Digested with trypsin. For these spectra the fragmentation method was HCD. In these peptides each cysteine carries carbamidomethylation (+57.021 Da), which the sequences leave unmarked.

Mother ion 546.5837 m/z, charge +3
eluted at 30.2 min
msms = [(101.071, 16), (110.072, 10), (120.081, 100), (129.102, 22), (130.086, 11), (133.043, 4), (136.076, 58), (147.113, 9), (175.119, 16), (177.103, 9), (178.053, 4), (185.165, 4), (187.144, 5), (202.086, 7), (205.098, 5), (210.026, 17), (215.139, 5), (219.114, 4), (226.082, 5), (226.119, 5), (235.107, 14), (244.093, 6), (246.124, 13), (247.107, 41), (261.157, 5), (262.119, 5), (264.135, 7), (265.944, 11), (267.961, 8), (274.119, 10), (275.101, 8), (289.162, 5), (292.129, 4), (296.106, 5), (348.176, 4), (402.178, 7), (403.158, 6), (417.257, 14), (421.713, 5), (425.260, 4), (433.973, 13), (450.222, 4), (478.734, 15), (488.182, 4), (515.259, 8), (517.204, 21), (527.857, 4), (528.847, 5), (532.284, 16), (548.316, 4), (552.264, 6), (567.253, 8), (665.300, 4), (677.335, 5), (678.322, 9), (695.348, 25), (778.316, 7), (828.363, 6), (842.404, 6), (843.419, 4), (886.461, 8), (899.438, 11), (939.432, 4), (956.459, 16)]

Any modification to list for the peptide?
No modification to report.

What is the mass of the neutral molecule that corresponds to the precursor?
Neutral mass = 3 × (m/z − 1.00728) = 1636.729 Da.

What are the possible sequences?
1) QYQDFGGFYDRNK - very high

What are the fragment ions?
101.071  a1
120.081  imm F
129.102  y1-H2O
130.086  y1-NH3
136.076  imm Y
147.113  y1
177.103  int(FG-CO)
205.098  int(FG)
244.093  int(QD)
261.157  y2
262.119  int(FGG)
264.135  a2
274.119  b2-H2O
275.101  b2-NH3
292.129  b2
348.176  y5^2
402.178  b3-H2O
403.158  b3-NH3
417.257  y3
421.713  y6^2
450.222  y7^2
478.734  y8^2
515.259  y4-NH3
517.204  b4-H2O
532.284  y4
552.264  y9^2
665.300  y11-NH3^2
677.335  y5-H2O
678.322  y5-NH3
695.348  y5
778.316  b7-H2O
899.438  y7
939.432  y8-NH3
956.459  y8

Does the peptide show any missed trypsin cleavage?
1, C-terminal to R11.

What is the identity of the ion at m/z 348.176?
The ion y5^2 accounts for m/z 348.176: the last 5 residues (YDRNK), charge 2+.